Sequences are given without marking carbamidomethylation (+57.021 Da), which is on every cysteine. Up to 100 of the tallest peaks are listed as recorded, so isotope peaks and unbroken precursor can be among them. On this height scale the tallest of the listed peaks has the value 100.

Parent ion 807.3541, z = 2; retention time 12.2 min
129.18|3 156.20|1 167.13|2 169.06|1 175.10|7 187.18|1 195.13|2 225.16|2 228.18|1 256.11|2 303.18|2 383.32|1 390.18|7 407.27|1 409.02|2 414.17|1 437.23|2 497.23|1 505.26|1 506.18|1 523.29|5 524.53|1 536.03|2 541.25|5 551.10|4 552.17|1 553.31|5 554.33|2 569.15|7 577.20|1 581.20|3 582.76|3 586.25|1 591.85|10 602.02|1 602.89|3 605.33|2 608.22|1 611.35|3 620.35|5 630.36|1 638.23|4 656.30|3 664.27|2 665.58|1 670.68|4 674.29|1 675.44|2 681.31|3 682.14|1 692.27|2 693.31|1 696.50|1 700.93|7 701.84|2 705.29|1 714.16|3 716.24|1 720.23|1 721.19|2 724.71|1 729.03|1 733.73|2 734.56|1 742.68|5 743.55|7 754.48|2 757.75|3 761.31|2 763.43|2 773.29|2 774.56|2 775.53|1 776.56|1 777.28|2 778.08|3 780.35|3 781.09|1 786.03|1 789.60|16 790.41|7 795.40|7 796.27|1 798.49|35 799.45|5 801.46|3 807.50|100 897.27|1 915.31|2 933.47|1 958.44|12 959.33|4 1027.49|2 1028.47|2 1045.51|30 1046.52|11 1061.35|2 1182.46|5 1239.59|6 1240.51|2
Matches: {"EGSTGHSYNQYSQR": "confident, 99%"}
Explained intensity: 48%; Backbone bonds with an ion: 13 of 13; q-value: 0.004; Neutral mass: 1612.694 Da; Stretches of unproven order: none
Matched peaks:
175.10: y1
303.18: y2
390.18: y3
553.31: y4
681.31: y5
795.40: y6
958.44: y7
1045.51: y8
523.29: y8^2+
1182.46: y9
591.85: y9^2+
1239.59: y10
620.35: y10^2+
670.68: y11^2+
742.68: y13^2+
187.18: b2
569.15: b6
656.30: b7
933.47: b9
1061.35: b10
664.27: y5-NH3
1027.49: y8-H2O
1028.47: y8-NH3
582.76: y9-H2O^2+
611.35: y10-H2O^2+
169.06: b2-H2O
256.11: b3-H2O
414.17: b5-H2O
551.10: b6-H2O
638.23: b7-H2O
915.31: b9-H2O
541.25: a6
798.49: p-H2O^2+
552.17: b6-H2O iso1
554.33: y4 iso1
682.14: y5 iso1
796.27: y6 iso1
959.33: y7 iso1
1046.52: y8 iso1
1240.51: y10 iso1

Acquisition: This one is from Sus scrofa domesticus. Conditions of this sample: strain: Duroc; material: seminal plasma extracellular vesicles; method: nano-LC C18, Orbitrap Fusion Lumos, positive mode, data-dependent acquisition. Peptides were produced with trypsin as the protease. Fragmentation was carried out by HCD. Expect fragment mass errors of up to 0.5 m/z.